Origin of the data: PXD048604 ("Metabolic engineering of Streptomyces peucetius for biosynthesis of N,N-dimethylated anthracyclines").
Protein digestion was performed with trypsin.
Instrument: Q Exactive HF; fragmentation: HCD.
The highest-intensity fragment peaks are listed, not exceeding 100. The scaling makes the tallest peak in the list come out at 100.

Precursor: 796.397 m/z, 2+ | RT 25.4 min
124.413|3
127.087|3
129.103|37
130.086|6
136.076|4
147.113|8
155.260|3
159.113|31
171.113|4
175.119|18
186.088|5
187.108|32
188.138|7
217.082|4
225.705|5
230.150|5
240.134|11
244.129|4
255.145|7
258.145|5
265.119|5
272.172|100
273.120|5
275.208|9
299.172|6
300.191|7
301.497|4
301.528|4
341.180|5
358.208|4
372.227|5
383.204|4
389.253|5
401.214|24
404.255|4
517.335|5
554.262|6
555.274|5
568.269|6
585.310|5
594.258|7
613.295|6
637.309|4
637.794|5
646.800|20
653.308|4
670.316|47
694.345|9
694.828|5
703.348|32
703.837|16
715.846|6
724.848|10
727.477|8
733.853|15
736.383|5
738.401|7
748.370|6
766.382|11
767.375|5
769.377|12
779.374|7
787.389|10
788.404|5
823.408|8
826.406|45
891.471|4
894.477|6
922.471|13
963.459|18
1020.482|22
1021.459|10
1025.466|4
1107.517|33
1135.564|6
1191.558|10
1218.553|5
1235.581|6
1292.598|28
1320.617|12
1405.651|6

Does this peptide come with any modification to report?
No reportable modification.

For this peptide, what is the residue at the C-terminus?
Arginine [R].

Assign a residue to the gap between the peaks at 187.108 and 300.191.
A residue mass of 113.084, that of leucine or isoleucine (L/I), matches the observed gap of 113.083.

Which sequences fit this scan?
SVIGQSGHGVGPDEPR
Estimated confidence: confident, 99%

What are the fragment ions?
{"a2": 159.113, "internal-IG": 171.113, "y1": 175.119, "internal-GQ": 186.088, "b2": 187.108, "y2-NH3": 255.145, "y2": 272.172, "internal-GQS": 273.120, "internal-IGQ": 299.172, "b3": 300.191, "y3-H2O": 383.204, "y3": 401.214, "y11 2+": 554.262, "b6-NH3": 555.274, "y5": 613.295, "y13-H2O 2+": 637.794, "y13 2+": 646.800, "y6": 670.316, "y14-H2O 2+": 694.345, "y14-NH3 2+": 694.828, "y14 2+": 703.348, "b8-H2O": 748.370, "b8": 766.382, "y7": 769.377, "parent-H2O 2+": 787.389, "b9": 823.408, "y8": 826.406, "a10": 894.477, "b10": 922.471, "y9": 963.459, "y10": 1020.482, "y11": 1107.517, "y12-NH3": 1218.553, "y12": 1235.581, "y13": 1292.598, "b14": 1320.617}

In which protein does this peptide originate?
Zinc-binding dehydrogenase (OGH68_24640, A0ABY6IEG9), residues 82 to 97.

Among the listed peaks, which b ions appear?
b2, b3, b8, b9, b10 and b14.

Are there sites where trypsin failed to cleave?
No.